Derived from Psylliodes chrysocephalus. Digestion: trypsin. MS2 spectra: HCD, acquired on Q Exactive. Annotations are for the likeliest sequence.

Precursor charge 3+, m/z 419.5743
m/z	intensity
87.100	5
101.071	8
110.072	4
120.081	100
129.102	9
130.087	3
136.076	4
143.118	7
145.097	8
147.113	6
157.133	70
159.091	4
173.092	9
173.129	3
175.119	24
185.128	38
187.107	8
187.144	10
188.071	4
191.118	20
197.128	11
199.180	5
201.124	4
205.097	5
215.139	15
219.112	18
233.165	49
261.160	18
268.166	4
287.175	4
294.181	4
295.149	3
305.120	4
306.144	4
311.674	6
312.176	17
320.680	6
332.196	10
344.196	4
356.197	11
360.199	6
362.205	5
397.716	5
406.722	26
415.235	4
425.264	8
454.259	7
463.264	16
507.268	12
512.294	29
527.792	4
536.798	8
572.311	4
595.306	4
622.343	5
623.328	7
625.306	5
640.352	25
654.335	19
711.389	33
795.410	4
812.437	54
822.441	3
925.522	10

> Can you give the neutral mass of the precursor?
Multiplying (m/z − 1.00728) by 3 gives a neutral mass of 1255.701 Da.

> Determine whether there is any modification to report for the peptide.
The answer is no.

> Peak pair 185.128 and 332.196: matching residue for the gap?
Gap 147.068: phenylalanine (F), residue mass 147.068.

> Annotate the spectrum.
101.071 immonium Q | 110.072 immonium H | 120.081 immonium F | 145.097 internal-TA-CO | 157.133 a2 | 173.092 internal-TA | 173.129 internal-SL-CO | 175.119 y1 | 185.128 b2 | 187.144 internal-LT-CO | 191.118 internal-AF-CO | 197.128 internal-LT-H2O | 201.124 internal-SL | 215.139 internal-LT | 219.112 internal-AF | 233.165 internal-FL-CO | 261.160 internal-FL | 295.149 y2-NH3 | 311.674 y5-H2O²⁺ | 312.176 y2 | 320.680 y5²⁺ | 332.196 b3 | 344.196 internal-FLT-H2O | 356.197 y6²⁺ | 362.205 internal-FLT | 397.716 y7-H2O²⁺ | 406.722 y7²⁺ | 425.264 y3 | 454.259 y8-H2O²⁺ | 463.264 y8²⁺ | 512.294 y4 | 527.792 y9-H2O²⁺ | 536.798 y9²⁺ | 572.311 y10²⁺ | 622.343 y5-H2O | 623.328 y5-NH3 | 640.352 y5 | 711.389 y6 | 795.410 y7-NH3 | 812.437 y7 | 925.522 y8

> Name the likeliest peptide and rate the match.
- LAFLTAQSLHR | near certain, 99%

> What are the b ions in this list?
b2 and b3.

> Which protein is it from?
Piwi (PSYICH_LOCUS14431, A0A9P0D8T4), residues 874 to 884.